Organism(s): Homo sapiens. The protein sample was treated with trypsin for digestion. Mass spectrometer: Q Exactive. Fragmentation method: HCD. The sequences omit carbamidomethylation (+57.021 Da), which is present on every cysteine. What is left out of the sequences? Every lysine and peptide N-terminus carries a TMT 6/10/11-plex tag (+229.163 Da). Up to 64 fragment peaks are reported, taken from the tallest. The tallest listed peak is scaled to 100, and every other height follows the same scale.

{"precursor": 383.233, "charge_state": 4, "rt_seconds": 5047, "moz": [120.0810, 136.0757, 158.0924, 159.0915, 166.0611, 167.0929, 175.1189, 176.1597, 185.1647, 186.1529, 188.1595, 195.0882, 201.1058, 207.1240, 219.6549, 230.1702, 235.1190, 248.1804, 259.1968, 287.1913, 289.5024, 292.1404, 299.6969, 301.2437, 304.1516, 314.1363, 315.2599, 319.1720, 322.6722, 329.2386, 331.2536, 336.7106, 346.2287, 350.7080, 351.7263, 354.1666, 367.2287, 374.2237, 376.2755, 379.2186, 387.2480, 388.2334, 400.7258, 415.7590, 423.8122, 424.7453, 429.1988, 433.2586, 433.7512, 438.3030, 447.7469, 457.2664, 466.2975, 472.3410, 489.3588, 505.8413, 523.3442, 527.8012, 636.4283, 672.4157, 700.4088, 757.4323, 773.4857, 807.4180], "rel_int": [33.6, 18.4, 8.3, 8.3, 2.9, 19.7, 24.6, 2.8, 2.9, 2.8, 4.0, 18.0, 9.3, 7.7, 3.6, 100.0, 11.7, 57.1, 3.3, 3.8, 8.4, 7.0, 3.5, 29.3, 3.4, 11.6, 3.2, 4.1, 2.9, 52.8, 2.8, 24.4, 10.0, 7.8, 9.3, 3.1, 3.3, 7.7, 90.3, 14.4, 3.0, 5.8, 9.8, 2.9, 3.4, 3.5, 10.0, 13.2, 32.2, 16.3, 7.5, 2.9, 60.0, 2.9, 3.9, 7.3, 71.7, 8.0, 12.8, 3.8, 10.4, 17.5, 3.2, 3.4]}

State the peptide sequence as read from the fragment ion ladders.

For precursor m/z 383.233 and charge 4+: neutral mass 1528.903 Da.

In the y series, reading runs from the C-terminus and begins at water plus a proton (19.018):
y1 376.2755: +357.2577 = K(+229.16)
y2 523.3442: +147.0687 = F
y3 636.4283: +113.0841 = L/I
y4 773.4857: +137.0574 = H
MH+ minus the last y ion: 756.42 = an open gap

b-ion series, N-terminus onward, starting at 1.007 (a proton):
b1 329.2386: +328.2313 = V with the terminal +229.16
b2 466.2975: +137.0589 = H
b4 700.4088: +234.1113 = a gap that fits A + Y, or F + S, or H + P (order open)
b5 757.4323: +57.0235 = G

Partial sequence: VH[gap 234.1113]GHLFK. Read L as L or I.

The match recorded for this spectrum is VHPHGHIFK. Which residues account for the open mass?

234.1113 Da is PH, whose residues add up to 234.112.
The peptide's calculated mass is 1528.903 Da.

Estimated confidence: 99%
Annotated peaks: 376.2755 is y_1+, 523.3442 is y_2+, 636.4283 is y_3+, 773.4857 is y_4+, 387.2480 is y_4++, 415.7590 is y_5++, 329.2386 is b_1+, 466.2975 is b_2+, 700.4088 is b_4+, 350.7080 is b_4++, 757.4323 is b_5+, 379.2186 is b_5++, 447.7469 is b_6++, 301.2437 is a_1+, 438.3030 is a_2+, 672.4157 is a_4+, 167.0929 is internal HG-CO, 195.0882 is internal HG, 207.1240 is internal HP-CO, 235.1190 is internal HP, 292.1404 is internal PHG, 429.1988 is internal HPHG, 120.0810 is imm(F), 230.1702 is tag ion